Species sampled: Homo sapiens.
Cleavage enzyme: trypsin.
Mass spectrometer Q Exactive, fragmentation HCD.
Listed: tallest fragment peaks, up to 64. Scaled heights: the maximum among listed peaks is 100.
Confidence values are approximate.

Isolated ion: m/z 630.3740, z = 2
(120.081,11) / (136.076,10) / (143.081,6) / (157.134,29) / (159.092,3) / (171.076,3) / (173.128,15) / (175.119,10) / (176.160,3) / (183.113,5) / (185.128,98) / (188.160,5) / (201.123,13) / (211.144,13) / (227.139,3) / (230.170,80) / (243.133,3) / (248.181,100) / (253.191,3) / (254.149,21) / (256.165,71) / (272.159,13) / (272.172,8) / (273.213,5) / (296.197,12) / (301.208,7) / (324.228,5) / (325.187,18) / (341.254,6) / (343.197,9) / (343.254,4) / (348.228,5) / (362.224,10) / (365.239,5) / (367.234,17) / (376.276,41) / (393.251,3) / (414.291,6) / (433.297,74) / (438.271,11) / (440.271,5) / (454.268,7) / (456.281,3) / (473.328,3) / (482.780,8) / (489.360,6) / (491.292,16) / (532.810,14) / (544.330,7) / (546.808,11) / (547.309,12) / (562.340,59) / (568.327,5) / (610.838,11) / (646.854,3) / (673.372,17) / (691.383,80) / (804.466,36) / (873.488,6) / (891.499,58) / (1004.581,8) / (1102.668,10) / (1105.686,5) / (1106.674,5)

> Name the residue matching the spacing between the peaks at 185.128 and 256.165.
The spacing comes out at 71.037. That corresponds to alanine (A), residue mass 71.037.

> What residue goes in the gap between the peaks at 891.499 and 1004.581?
The separation is 113.082, consistent with leucine or isoleucine (L/I) at residue mass 113.084.

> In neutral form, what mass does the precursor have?
In daltons, 1258.733, from (m/z − 1.00728) × 2.

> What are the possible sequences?
LAALSIEEGK[TMT6plex] - 99%

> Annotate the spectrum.
143.08 [int AA]; 157.13 [a2]; 173.13 [int LS-CO]; 183.11 [int LS-H2O]; 185.13 [b2]; 201.12 [int LS]; 230.17 [tag ion]; 243.13 [int IE]; 254.15 [int ALS-H2O]; 256.17 [b3]; 272.16 [int ALS]; 343.20 [int AALS]; 376.28 [y1]; 433.30 [y2]; 438.27 [b5-H2O]; 456.28 [b5]; 544.33 [y3-H2O]; 562.34 [y3]; 673.37 [y4-H2O]; 691.38 [y4]; 804.47 [y5]; 873.49 [y6-H2O]; 891.50 [y6]; 1004.58 [y7]

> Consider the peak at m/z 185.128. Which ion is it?
The identity of the m/z 185.128 peak is b2: the first 2 residues (LA), charge 1+.

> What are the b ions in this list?
b2, b3 and b5.